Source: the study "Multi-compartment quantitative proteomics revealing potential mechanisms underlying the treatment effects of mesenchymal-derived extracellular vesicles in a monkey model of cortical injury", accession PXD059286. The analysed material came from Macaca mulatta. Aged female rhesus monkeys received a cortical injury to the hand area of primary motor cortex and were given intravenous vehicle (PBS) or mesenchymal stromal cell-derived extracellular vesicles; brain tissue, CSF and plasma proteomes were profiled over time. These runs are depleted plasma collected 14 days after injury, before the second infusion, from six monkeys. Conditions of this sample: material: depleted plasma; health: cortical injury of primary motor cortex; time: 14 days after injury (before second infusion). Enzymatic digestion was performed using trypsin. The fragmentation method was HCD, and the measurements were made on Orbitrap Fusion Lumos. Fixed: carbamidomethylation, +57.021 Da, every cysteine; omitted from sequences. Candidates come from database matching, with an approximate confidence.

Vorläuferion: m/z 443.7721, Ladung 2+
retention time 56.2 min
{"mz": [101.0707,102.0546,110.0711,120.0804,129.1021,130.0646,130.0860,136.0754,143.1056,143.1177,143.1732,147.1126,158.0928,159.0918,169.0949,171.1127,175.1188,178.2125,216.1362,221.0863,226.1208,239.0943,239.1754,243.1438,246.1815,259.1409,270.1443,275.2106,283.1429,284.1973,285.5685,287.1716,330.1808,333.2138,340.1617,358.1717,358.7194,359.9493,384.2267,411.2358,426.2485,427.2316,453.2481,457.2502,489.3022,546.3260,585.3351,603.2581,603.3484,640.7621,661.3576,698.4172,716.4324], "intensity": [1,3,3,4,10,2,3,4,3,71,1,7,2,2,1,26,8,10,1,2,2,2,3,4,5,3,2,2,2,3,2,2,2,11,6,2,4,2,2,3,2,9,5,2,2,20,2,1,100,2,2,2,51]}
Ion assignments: y1-H2O at 129.10, y1-NH3 at 130.09, a2 at 143.12, y1 at 147.11, b2 at 171.11, y2 at 246.18, b3 at 284.20, y3 at 333.21, y8^2+ at 358.72, y5 at 489.30, y6 at 546.33, y7-H2O at 585.34, y7 at 603.35, y8-H2O at 698.42, y8 at 716.43
Candidate sequences:
1. GLLGGGVSVK [99%]
Mods: none; Chemical formula: C39H71N11O12; Monoisotopic mass: 885.5284 Da; Explained intensity: 74%; Bond coverage: 7 of 9; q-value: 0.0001; Precursor neutral mass: 885.530 Da; Residues whose order the peaks leave open: G1-L2, G6-V7